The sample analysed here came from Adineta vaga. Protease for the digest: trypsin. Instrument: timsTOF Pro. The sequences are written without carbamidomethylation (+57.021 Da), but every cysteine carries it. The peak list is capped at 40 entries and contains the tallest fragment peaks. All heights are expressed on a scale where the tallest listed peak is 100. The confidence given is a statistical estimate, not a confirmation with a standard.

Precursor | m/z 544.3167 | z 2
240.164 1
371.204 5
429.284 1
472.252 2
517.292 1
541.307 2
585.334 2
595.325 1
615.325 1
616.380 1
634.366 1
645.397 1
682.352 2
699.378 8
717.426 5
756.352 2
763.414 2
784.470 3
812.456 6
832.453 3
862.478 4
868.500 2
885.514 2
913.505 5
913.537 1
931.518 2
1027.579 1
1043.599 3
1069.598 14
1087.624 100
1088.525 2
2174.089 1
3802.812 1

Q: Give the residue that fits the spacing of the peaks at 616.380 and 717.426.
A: Taking the difference yields 101.046, in agreement with threonine (T), residue mass 101.048.

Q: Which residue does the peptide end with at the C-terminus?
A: Arginine [R].

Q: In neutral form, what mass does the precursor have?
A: 1086.619 Da; that is (m/z − 1.00728) times 2.

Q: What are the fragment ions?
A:
| m/z | ion |
|---|---|
| 616.380 | y5 |
| 717.426 | y6 +T |
| 832.453 | y7 +D |
| 931.518 | y8 +V |
| 371.204 | b3 +RVD |
| 472.252 | b4 +T |
| 585.334 | b5 +L |
| 699.378 | b6 +N |
| 812.456 | b7 +L |
| 913.505 | b8 +T |
| 682.352 | b6-NH3 |
| 784.470 | a7 |
| 885.514 | a8 |
| 1087.624 | p |

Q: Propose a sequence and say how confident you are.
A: RVDTLNLTR, probability 0.99

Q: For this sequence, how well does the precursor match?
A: The calculated m/z is 544.3146, so the error is +3.9 ppm.

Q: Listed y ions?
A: y5, y6, y7 and y8.

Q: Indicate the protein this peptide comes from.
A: Chorein N-terminal domain-containing protein (JYZ213_LOCUS13053, A0A819IFJ1, Adineta steineri), residues 163 to 171; it is shared, with other genes numbering 6.